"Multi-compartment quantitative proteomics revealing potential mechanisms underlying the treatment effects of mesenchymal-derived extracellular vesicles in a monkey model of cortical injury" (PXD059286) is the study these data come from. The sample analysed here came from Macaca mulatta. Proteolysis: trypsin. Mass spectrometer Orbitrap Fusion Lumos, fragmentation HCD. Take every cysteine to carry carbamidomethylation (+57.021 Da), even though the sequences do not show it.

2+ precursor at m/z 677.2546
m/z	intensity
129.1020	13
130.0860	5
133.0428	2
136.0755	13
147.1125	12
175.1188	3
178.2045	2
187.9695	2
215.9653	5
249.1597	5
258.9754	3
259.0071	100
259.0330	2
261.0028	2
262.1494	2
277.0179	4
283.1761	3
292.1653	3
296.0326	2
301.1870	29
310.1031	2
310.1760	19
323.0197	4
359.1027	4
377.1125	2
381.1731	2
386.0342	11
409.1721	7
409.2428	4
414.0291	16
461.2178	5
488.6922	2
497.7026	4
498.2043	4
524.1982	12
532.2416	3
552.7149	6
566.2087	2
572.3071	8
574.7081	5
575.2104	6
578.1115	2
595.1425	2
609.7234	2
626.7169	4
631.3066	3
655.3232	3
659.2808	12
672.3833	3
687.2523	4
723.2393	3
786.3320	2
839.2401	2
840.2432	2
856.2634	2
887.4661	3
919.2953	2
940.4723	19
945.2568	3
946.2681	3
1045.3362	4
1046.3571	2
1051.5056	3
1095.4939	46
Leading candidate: ACEPGVDYVYK, carrying an iron(III) ion in place of three protons (+52.911 Da) at an undetermined site
P(correct): 0.90
Ions assigned: {"y1-H2O": 129.1020, "y1-NH3": 130.0860, "C(cam) immonium": 133.0428, "Y immonium": 136.0755, "y1": 147.1125, "y2-H2O": 292.1653, "y2": 310.1760, "a3": 386.0342, "y3": 409.2428, "b3": 414.0291, "int. PGVDY": 532.2416, "y9-H2O++": 552.7149, "y4": 572.3071, "int. PGVDYV": 631.3066, "y8": 940.4723, "b8": 945.2568}